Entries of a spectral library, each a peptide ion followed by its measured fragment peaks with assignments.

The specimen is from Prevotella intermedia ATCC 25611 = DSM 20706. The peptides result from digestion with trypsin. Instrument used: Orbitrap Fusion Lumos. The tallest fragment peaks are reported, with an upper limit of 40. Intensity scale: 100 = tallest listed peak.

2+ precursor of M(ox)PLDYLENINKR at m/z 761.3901
129.102 12
136.075 22 imm. Y
153.102 8
175.118 27 y1
178.245 8
181.097 24 b2-CH4SO
183.149 11
204.134 7
217.100 8 a2
221.128 9
245.095 20 b2
276.171 15
294.181 27 b3-CH4SO
303.214 8 y2
326.171 20 int PLD
358.179 21 b3
364.149 11
409.208 20 b4-CH4SO
417.257 11 y3
473.207 12 b4
525.291 11 y8^2
572.275 9 b5-CH4SO
582.804 9 y9^2
639.346 9 y10^2
644.384 38 y5
687.872 31 y11^2
692.864 7
706.860 8
720.383 18
720.881 26
729.390 89 precursor-CH4SO^2
744.380 8
752.382 18 precursor-H2O^2
773.425 52 y6
886.509 59 y7
1049.573 69 y8
1147.583 7 y9-NH3
1164.599 100 y9
1277.683 35 y10
1374.736 16 y11
Confidence: 0.99

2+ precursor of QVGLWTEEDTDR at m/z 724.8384
110.071 23
120.081 15
129.102 37
136.075 19
147.113 27
155.117 16
159.091 22 imm. W
175.119 43 y1
182.129 25
183.113 30
200.139 70 a2
210.123 19 b2-H2O
221.103 41
228.134 26 b2
239.114 16
249.098 64
250.083 16
267.109 96
267.145 21 b3-H2O
284.125 18
285.156 33 b3
294.182 16
353.220 26
380.230 14 b4-H2O
391.194 29 y3
506.219 13 y4
567.294 19 b5-NH3
635.265 30 y5
693.350 15
706.323 15
707.327 15
715.831 54 precursor-H2O^2
716.333 57 precursor-H2O^2 isotope
742.411 15
764.307 34 y6
865.354 94 y7
1051.433 94 y8
1163.576 15
1181.588 43
1221.541 100 y10
Confidence: 0.99